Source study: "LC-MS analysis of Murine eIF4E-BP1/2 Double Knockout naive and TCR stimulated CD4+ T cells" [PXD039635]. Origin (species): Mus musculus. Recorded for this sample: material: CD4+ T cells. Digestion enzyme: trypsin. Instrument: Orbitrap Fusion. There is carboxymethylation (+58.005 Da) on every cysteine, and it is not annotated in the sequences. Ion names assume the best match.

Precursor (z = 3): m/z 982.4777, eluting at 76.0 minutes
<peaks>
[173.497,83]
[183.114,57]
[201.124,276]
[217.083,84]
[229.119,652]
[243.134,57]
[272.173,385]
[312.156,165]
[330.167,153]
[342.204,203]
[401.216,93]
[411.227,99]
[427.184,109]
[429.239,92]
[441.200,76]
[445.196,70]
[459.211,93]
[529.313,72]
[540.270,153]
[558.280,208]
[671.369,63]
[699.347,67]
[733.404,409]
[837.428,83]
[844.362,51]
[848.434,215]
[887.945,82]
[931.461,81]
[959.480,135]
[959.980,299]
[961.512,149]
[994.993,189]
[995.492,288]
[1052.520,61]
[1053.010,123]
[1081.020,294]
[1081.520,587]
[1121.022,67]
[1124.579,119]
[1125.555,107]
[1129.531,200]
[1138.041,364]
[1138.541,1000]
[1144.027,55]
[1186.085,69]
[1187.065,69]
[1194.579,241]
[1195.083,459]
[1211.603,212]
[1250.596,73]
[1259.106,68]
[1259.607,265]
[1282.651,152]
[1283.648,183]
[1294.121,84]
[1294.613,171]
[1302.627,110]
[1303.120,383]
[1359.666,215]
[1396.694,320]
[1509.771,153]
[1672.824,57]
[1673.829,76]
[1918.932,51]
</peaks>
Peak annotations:
ion	m/z
a2	201.124
int. SE	217.083
b2	229.119
int. EL	243.134
y2	272.173
int. ELS-H2O	312.156
int. ELS	330.167
b3	342.204
y3	401.216
b4-H2O	411.227
b4	429.239
int. ELSE	459.211
y4	529.313
b5-H2O	540.270
b5	558.280
b6	671.369
y6	733.404
y7	848.434
y17++	959.480
y17++ isotope	959.980
y8	961.512
y18++	994.993
y18++ isotope	995.492
y19++	1052.520
y20++	1081.020
y20++ isotope	1081.520
y9	1124.579
y21-NH3++	1129.531
y21++	1138.041
y22++	1194.579
y22++ isotope	1195.083
y10	1211.603
y23-NH3++	1250.596
y23++	1259.106
y11	1282.651
y11 isotope	1283.648
y24-NH3++	1294.121
y24-NH3++ isotope	1294.613
y24++	1302.627
y12	1396.694
y13	1509.771
y14	1672.824
y14 isotope	1673.829
Match: VELSEINGDAGSTYINASYIDGFKEPR
Probability: 0.99
Modified residues: none; Formula: C129H197N33O46; Monoisotopic mass: 2944.4090 Da; Mass error: +0.8 ppm; Intensity explained: 73%; Bond coverage: 21 of 26; Neutral mass: 2944.411 Da; Order not shown by the fragments: V1-E2, G11-T13, G22-F23, P26-R27